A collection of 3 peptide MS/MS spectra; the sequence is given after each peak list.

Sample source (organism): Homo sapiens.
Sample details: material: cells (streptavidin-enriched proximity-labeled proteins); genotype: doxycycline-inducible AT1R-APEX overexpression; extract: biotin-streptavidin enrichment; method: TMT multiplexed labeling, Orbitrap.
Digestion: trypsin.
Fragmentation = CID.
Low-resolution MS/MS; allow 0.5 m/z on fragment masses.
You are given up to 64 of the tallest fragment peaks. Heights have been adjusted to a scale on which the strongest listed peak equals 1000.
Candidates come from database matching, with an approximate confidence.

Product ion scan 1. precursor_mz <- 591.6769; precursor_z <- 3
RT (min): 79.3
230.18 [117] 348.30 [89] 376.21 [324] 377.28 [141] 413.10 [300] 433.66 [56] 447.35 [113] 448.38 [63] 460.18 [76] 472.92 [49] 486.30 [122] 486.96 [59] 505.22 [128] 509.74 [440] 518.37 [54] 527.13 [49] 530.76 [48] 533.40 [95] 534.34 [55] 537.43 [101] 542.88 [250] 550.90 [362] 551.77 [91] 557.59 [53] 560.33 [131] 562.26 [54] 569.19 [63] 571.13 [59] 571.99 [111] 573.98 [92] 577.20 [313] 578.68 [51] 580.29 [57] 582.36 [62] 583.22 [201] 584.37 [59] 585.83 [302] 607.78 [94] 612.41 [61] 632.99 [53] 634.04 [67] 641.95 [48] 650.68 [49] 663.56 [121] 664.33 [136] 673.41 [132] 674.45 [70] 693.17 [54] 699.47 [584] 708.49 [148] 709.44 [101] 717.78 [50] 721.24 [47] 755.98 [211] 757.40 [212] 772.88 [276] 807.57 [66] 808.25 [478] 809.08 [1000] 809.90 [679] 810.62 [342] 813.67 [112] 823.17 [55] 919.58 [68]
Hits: {"[+229.1629]-FAATTVEEILAK[+229.1629], carrying a sodium ion in place of a proton (+21.982 Da) at an undetermined site": "probable"}
Protein match: 182 kDa tankyrase-1-binding protein (TNKS1BP1, Q9C0C2); Protein positions: 156-167; Protein's organism: Homo sapiens; Neutral mass: 1772.009 Da
Peak labels: y1 (376.21), y2 (447.35), b8 2+ (550.90), y3 (560.33), y8 2+ (577.20), prec-H2O 3+ (585.83), b9 2+ (607.78), y10 2+ (663.56), b10 2+ (664.33), y4 (673.41), y4 iso1 (674.45), b5 (721.24)

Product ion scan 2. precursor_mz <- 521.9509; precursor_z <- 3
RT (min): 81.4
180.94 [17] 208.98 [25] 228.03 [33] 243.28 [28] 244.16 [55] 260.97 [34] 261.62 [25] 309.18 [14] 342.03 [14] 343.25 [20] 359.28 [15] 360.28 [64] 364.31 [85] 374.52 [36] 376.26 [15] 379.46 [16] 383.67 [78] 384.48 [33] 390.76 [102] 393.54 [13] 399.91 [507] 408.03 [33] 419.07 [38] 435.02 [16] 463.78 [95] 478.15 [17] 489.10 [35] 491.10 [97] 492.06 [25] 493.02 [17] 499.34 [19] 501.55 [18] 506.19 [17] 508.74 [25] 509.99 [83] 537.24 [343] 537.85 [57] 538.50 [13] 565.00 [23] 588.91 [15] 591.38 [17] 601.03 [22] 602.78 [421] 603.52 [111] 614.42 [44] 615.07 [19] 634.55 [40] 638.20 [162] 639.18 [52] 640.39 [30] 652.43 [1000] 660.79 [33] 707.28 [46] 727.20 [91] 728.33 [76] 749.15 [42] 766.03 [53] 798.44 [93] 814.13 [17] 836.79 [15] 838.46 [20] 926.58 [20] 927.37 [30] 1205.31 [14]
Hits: {"[+229.1629]-IVGDLAQFMVQN": "probable"}
Monoisotopic mass: 1562.8330 Da; Mass error: -1.3 ppm; Share of listed intensity explained: 70%; Protein match: Pyruvate carboxylase, mitochondrial (PC, P11498); Protein positions: 913-924; Protein's organism: Homo sapiens; Neutral mass: 1562.831 Da; Residues whose order the peaks leave open: I1-D4, Q11-N12
Peak labels: y2 (260.97), y3 (360.28), b5 2+ (364.31), b6-H2O 2+ (390.76), b6 2+ (399.91), b7 2+ (463.78), y4 (491.10), y4 iso1 (492.06), b8 2+ (537.24), b9 2+ (602.78), b4 (614.42), y5 (638.20), y5 iso1 (639.18), b10 2+ (652.43), b11-H2O 2+ (707.28), b5 (727.20), b6 (798.44)

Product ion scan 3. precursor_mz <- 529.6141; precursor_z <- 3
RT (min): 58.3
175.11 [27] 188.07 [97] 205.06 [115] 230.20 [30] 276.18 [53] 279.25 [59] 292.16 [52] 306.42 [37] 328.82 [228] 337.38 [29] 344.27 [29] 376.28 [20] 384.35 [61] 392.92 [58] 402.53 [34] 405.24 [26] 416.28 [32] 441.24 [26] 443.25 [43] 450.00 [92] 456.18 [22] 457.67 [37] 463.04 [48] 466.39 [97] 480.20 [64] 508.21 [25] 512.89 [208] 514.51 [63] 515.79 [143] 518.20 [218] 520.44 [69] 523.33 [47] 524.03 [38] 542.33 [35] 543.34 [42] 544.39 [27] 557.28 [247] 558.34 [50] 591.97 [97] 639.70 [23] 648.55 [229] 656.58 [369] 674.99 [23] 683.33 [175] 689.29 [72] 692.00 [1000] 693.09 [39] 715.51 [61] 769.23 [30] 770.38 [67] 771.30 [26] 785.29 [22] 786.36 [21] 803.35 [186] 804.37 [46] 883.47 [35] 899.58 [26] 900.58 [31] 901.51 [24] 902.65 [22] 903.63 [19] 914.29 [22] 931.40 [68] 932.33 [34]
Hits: {"[+229.1629]-NVNVQNFHISW": "confident"}
Monoisotopic mass: 1585.8204 Da; Mass error: +0.0 ppm; Share of listed intensity explained: 65%; Protein match: Alpha-actinin-4 (ACTN4, O43707); Protein positions: 182-192; Protein's organism: Homo sapiens; Neutral mass: 1585.820 Da; Residues whose order the peaks leave open: none
Peak labels: y1-NH3 (188.07), y1 (205.06), y2 (292.16), b4 2+ (328.82), b1 (344.27), y3 (405.24), b2 (443.25), b6 2+ (450.00), y7 2+ (466.39), y8 2+ (515.79), y4 (542.33), b3 (557.28), b3 iso1 (558.34), b8 2+ (591.97), b9 2+ (648.55), b4 (656.58), b10-NH3 2+ or b10-H2O 2+ (683.33), y5 (689.29), b10 2+ (692.00), y6 (803.35), y6 iso1 (804.37), y7 (931.40), y7 iso1 (932.33)